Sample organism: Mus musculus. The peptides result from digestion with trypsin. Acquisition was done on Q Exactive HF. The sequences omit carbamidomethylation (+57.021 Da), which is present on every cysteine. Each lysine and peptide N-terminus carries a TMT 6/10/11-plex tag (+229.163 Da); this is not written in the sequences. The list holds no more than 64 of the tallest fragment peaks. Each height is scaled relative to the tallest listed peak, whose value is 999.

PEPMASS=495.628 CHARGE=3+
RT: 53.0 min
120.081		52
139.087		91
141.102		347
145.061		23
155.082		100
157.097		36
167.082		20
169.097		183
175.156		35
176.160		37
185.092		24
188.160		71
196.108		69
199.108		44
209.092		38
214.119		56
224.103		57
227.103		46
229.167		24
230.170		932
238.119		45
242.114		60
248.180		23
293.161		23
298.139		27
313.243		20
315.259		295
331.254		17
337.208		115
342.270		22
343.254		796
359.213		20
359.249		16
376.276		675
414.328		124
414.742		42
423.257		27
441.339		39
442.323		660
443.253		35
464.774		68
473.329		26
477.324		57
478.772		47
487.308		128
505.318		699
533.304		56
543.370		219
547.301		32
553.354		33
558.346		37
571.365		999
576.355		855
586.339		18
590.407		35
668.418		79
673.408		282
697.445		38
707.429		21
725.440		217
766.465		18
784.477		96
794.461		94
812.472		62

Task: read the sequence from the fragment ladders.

Precursor m/z = 495.628, charge = 3+, neutral mass = 1483.862 Da.

y ions in order from the C-terminus, measured from water plus a proton (19.018):
y1 376.276: +357.258 = K(+229.16)
y2 505.318: +129.042 = E
y3 576.355: +71.037 = A
y4 673.408: +97.053 = P
What remains between the final y ion and the whole peptide (MH+)? 811.46 = a stretch of undetermined residues

b ladder as read from the N-terminus, with a proton (1.007) as the base:
b1 343.254: +342.247 = L/I with the terminal +229.16
b2 442.323: +99.069 = V
b3 571.365: +129.042 = E
b4 668.418: +97.053 = P
b5 725.440: +57.022 = G
b6 812.472: +87.032 = S

Matched peptide: LVEPGSPAEK. Calculated mass: 1483.865 Da. The masses do not tell L from I, so that choice is not read from the ladders.

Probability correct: 0.99
Assigned peaks: 141.102 (int(PA-CO)), 145.061 (int(GS)), 155.082 (int(PG)), 157.097 (int(SP-CO)), 167.082 (int(SP-H2O)), 169.097 (int(PA)), 185.092 (int(SP)), 199.108 (int(EP-CO)), 209.092 (int(EP-H2O)), 224.103 (int(PGS-H2O)), 227.103 (int(EP)), 230.170 (cleaved tag), 242.114 (int(PGS)), 298.139 (int(PAE)), 315.259 (a1), 337.208 (y4 2+), 343.254 (b1), 359.249 (y1-NH3), 376.276 (y1), 414.328 (a2), 442.323 (b2), 487.308 (y2-H2O), 505.318 (y2), 543.370 (a3), 553.354 (b3-H2O), 558.346 (y3-H2O), 571.365 (b3), 576.355 (y3), 668.418 (b4), 673.408 (y4), 697.445 (a5), 707.429 (b5-H2O), 725.440 (b5), 784.477 (a6), 794.461 (b6-H2O), 812.472 (b6)